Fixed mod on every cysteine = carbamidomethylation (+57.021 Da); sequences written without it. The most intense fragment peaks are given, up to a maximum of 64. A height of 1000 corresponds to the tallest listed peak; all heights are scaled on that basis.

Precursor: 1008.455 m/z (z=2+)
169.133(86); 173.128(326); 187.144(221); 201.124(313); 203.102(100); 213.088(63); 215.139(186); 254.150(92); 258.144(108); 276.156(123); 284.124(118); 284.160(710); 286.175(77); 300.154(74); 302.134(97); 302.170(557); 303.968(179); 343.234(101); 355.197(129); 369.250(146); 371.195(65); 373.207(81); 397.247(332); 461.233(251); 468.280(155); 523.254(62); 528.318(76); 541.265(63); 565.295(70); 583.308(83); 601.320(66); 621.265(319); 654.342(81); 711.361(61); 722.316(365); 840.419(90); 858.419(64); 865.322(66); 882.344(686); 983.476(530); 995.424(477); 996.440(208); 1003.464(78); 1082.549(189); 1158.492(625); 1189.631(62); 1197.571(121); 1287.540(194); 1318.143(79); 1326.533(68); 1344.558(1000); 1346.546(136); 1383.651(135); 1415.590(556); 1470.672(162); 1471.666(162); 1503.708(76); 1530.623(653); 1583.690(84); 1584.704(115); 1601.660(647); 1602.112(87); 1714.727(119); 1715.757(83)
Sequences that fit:
1. SLTIADAGEYLCTCGQEK: very high, 99%
Chemical formula: C83H134N22O32S2; Explained intensity: 73%; Bonds covered: 14 of 17; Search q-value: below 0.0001; From protein: Obscurin (Obscn, A2AAJ9); Precursor neutral mass: 2014.895 Da; Order taken from the database: S1-L2, G15-Q16, E17-K18
Fragment ions:
276.156  y2
461.233  y4
621.265  y5
722.316  y6
882.344  y7
995.424  y8
1158.492  y9
1287.540  y10
1344.558  y11
1415.590  y12
1530.623  y13
1601.660  y14
1714.727  y15
201.124  b2
302.170  b3
601.320  b6
858.419  b9
258.144  y2-18
865.322  y7-17
1326.533  y11-18
284.160  b3-18
397.247  b4-18
468.280  b5-18
583.308  b6-18
654.342  b7-18
711.361  b8-18
840.419  b9-18
1003.464  b10-18
173.128  a2
187.144  internal LT-28
215.139  internal LT
286.175  internal TIA
300.154  internal IAD
371.195  internal IADA
Likely interfering peptide: ETAMLSWDVPENDGGAPVK (2+, m/z 1008.47): b3 302.134, y3 343.234, y6 528.318, y10 983.476, y11 1082.549, y12 1197.571, y13 1383.651

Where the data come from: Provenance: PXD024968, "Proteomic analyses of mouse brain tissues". Biological source: Mus musculus. Proteolysis was carried out with trypsin. The peptide ions were fragmented by HCD; the mass spectrometer was Q Exactive HF.